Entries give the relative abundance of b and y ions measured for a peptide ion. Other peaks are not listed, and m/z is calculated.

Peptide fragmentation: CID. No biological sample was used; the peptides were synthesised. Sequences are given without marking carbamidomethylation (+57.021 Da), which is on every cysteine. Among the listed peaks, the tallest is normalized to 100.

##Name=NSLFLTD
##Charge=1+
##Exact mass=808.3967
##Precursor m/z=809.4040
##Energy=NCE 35
1) 235.092 / 2 y2
2) 315.166 / 36 b3
3) 348.177 / 12 y3
4) 462.235 / 59 b4
5) 495.245 / 29 y4
6) 575.319 / 95 b5
7) 608.329 / 13 y5
8) 676.366 / 100 b6
9) 695.361 / 3 y6

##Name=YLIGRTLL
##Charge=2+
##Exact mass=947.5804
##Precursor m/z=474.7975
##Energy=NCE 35
1) 277.155 / 48 b2
2) 336.724 / 11 y6²⁺
3) 352.708 / 1 b6²⁺
4) 390.239 / 9 b3
5) 393.266 / 3 y7²⁺
6) 409.250 / 15 b7²⁺
7) 447.260 / 1 b4
8) 559.356 / 34 y5
9) 603.361 / 2 b5
10) 672.440 / 100 y6
11) 704.409 / 4 b6
12) 785.524 / 2 y7
13) 817.493 / 9 b7

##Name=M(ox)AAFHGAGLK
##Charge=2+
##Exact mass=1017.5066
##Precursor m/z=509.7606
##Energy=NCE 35
1) 147.113 / 2 y1
2) 219.080 / 42 b2
3) 260.197 / 1 y2
4) 290.117 / 30 b3
5) 291.672 / 3 y6²⁺
6) 317.218 / 9 y3
7) 365.206 / 5 y7²⁺
8) 380.166 / 2 b8²⁺
9) 388.255 / 5 y4
10) 400.724 / 30 y8²⁺
11) 436.243 / 10 y9²⁺
12) 437.185 / 12 b4
13) 445.277 / 41 y5
14) 574.244 / 22 b5
15) 582.336 / 56 y6
16) 631.266 / 4 b6
17) 702.303 / 8 b7
18) 729.404 / 100 y7
19) 759.324 / 5 b8
20) 800.441 / 78 y8
21) 871.478 / 12 y9
22) 872.408 / 33 b9

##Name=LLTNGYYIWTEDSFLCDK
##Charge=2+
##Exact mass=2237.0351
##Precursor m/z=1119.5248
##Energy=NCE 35
1) 422.170 / 9 y3
2) 499.287 / 2 b5
3) 535.254 / 8 y4
4) 662.351 / 4 b6
5) 682.323 / 5 y5
6) 707.321 / 3 y11²⁺
7) 769.355 / 20 y6
8) 825.414 / 6 b7
9) 884.382 / 18 y7
10) 898.895 / 2 y14²⁺
11) 938.498 / 13 b8
12) 955.917 / 3 y15²⁺
13) 1006.441 / 15 y16²⁺
14) 1013.424 / 18 y8
15) 1062.983 / 2 y17²⁺
16) 1225.625 / 3 b10
17) 1300.551 / 100 y10
18) 1354.668 / 3 b11
19) 1413.635 / 41 y11
20) 1469.695 / 5 b12
21) 1556.727 / 2 b13
22) 1576.699 / 39 y12
23) 1703.795 / 2 b14
24) 1739.762 / 5 y13
25) 1796.784 / 7 y14
26) 1816.879 / 4 b15
27) 1910.827 / 2 y15
28) 1976.910 / 1 b16

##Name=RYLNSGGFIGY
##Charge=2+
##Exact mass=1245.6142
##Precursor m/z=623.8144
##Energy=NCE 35
1) 182.081 / 8 y1
2) 239.103 / 44 y2
3) 320.172 / 2 b2
4) 352.187 / 22 y3
5) 374.690 / 2 b7²⁺
6) 433.256 / 12 b3
7) 448.225 / 19 b8²⁺
8) 499.255 / 7 y4
9) 504.767 / 44 b9²⁺
10) 533.277 / 45 b10²⁺
11) 547.299 / 13 b4
12) 556.277 / 3 y5
13) 613.298 / 4 y6
14) 634.331 / 6 b5
15) 691.352 / 5 b6
16) 700.330 / 8 y7
17) 748.374 / 14 b7
18) 814.373 / 7 y8
19) 895.442 / 83 b8
20) 927.457 / 2 y9
21) 1008.526 / 100 b9
22) 1065.548 / 25 b10

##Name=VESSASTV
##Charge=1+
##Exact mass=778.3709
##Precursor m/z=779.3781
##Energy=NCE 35
1) 306.166 / 4 y3
2) 316.150 / 6 b3
3) 403.182 / 8 b4
4) 464.235 / 12 y5
5) 474.219 / 100 b5
6) 551.267 / 49 y6
7) 561.251 / 51 b6
8) 662.299 / 100 b7
9) 680.310 / 10 y7

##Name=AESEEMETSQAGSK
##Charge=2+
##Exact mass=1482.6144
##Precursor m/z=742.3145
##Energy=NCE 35
1) 234.145 / 5 y2
2) 288.119 / 4 b3
3) 291.166 / 21 y3
4) 362.203 / 30 y4
5) 417.162 / 7 b4
6) 490.262 / 22 y5
7) 534.237 / 1 y10²⁺
8) 546.204 / 17 b5
9) 577.294 / 70 y6
10) 598.759 / 2 y11²⁺
11) 642.275 / 37 y12²⁺
12) 677.245 / 29 b6
13) 678.342 / 98 y7
14) 706.796 / 6 y13²⁺
15) 806.287 / 32 b7
16) 807.384 / 100 y8
17) 907.335 / 29 b8
18) 938.425 / 88 y9
19) 994.367 / 12 b9
20) 1067.467 / 46 y10
21) 1122.426 / 17 b10
22) 1193.463 / 25 b11
23) 1196.510 / 12 y11
24) 1250.484 / 9 b12
25) 1283.542 / 25 y12
26) 1337.516 / 8 b13

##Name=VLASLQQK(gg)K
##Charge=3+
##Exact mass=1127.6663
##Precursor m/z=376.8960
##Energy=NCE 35
1) 213.160 / 22 b2
2) 284.197 / 2 b3
3) 323.188 / 2 y4²⁺
4) 379.730 / 2 y5²⁺
5) 389.251 / 2 y2
6) 423.246 / 9 y6²⁺
7) 458.764 / 100 y7²⁺
8) 484.313 / 2 b5
9) 515.306 / 10 y8²⁺
10) 517.309 / 5 y3
11) 645.368 / 2 y4

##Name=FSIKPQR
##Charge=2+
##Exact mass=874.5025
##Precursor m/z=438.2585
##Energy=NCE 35
1) 175.119 / 6 y1
2) 235.108 / 8 b2
3) 264.666 / 6 y4²⁺
4) 303.178 / 2 y2
5) 321.208 / 17 y5²⁺
6) 348.192 / 1 b3
7) 364.724 / 39 y6²⁺
8) 400.230 / 100 y3
9) 476.287 / 2 b4
10) 528.325 / 41 y4
11) 641.409 / 22 y5
12) 701.398 / 4 b6
13) 728.441 / 5 y6

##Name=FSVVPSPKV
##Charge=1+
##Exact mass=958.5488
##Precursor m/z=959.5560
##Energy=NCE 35
1) 334.176 / 3 b3
2) 343.234 / 32 y3
3) 430.266 / 4 y4
4) 433.245 / 6 b4
5) 527.319 / 100 y5
6) 530.297 / 1 b5
7) 617.329 / 4 b6
8) 626.387 / 13 y6
9) 714.382 / 1 b7
10) 725.456 / 7 y7
11) 812.488 / 3 y8
12) 842.477 / 22 b8

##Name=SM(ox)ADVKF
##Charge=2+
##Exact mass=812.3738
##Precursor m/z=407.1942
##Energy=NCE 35
1) 166.086 / 35 y1
2) 235.075 / 41 b2
3) 294.181 / 18 y2
4) 306.112 / 12 b3
5) 324.655 / 11 b6²⁺
6) 363.678 / 9 y6²⁺
7) 393.250 / 49 y3
8) 421.139 / 35 b4
9) 508.277 / 16 y4
10) 520.207 / 39 b5
11) 579.314 / 100 y5
12) 648.302 / 22 b6
13) 726.349 / 1 y6

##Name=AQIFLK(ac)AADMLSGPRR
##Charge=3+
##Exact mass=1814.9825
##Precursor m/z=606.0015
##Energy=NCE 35
1) 200.103 / 14 b2
2) 313.187 / 8 b3
3) 408.729 / 2 y7²⁺
4) 460.255 / 2 b4
5) 466.243 / 2 y8²⁺
6) 501.761 / 3 y9²⁺
7) 537.280 / 10 y10²⁺
8) 573.340 / 4 b5
9) 622.332 / 13 y11²⁺
10) 622.839 / 1 b11²⁺
11) 678.874 / 17 y12²⁺
12) 743.445 / 2 b6
13) 752.409 / 99 y13²⁺
14) 808.951 / 100 y14²⁺
15) 814.482 / 1 b7
16) 816.451 / 3 y7